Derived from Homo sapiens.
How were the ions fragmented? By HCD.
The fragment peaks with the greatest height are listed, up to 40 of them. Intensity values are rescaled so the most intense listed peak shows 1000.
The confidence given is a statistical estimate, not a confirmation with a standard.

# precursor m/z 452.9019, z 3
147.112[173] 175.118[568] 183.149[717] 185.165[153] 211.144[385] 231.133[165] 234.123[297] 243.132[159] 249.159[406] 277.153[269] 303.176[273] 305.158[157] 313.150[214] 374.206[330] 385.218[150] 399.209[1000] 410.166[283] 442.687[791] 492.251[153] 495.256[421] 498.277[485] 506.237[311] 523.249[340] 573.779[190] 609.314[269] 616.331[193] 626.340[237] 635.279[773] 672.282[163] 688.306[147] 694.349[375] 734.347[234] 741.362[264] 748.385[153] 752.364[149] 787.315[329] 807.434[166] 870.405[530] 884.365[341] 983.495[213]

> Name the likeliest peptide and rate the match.
PLYLEDQVSHR (confidence 99%)

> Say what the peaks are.
175.118	y1
399.209	y3
498.277	y4
626.340	y5
741.362	y6
870.405	y7
983.495	y8
492.251	y8^2
573.779	y9^2
211.144	b2
374.206	b3
616.331	b5
609.314	y5-NH3
305.158	y5-NH3^2
183.149	a2
243.132	internal LE
249.159	internal LY-CO
277.153	internal LY

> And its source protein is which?
Receptor expression-enhancing protein 4 (REEP4, Q9H6H4), residues 170 to 180.

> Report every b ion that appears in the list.
b2, b3 and b5.

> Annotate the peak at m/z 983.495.
At m/z 983.495 the ion is y8, which denotes the last 8 residues (LEDQVSHR), charge 1+.

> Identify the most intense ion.
The peak at m/z 399.209 comes from y3, that is, the last 3 residues (SHR), charge 1+.